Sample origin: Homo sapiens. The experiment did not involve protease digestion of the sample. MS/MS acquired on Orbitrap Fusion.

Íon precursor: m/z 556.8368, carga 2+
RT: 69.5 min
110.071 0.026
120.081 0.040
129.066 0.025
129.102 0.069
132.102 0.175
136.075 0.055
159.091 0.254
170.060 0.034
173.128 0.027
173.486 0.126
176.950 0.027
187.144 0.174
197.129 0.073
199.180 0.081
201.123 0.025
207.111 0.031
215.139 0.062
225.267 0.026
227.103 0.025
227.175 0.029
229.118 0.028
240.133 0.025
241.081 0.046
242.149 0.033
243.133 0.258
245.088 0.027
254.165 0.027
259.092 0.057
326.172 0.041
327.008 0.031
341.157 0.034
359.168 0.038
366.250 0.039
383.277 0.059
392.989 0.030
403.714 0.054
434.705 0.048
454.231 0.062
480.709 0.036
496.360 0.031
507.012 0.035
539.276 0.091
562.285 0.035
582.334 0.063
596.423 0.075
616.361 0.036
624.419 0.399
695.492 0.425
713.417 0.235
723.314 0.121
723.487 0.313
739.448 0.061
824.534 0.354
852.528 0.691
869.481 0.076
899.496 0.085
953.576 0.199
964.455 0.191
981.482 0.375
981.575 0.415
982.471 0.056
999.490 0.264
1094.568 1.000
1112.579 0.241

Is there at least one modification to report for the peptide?
None.

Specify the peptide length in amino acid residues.
Residue count: 9.

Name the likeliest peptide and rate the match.
LLRLQVEEL
Confidence: 99%
Not ruled out: nothing close

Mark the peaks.
y1 132.10; b2 227.18; b3 383.28; b4 496.36; b5 624.42; b6 723.49; b7 852.53; b8 981.58; y2-H2O 243.13; b3-NH3 366.25; a2 199.18; a5 596.42; a6 695.49; a7 824.53; a8 953.58

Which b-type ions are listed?
b2, b3, b4, b5, b6, b7 and b8.

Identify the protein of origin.
Nucleolar protein 6 (NOL6, Q9H6R4), residues 83 to 91.

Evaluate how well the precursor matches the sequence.
The calculated m/z comes out at 556.8373, for an error of -1.0 ppm.

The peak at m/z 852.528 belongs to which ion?
The peak at m/z 852.528 is the ion b7, which here means the first 7 residues (LLRLQVE), charge 1+.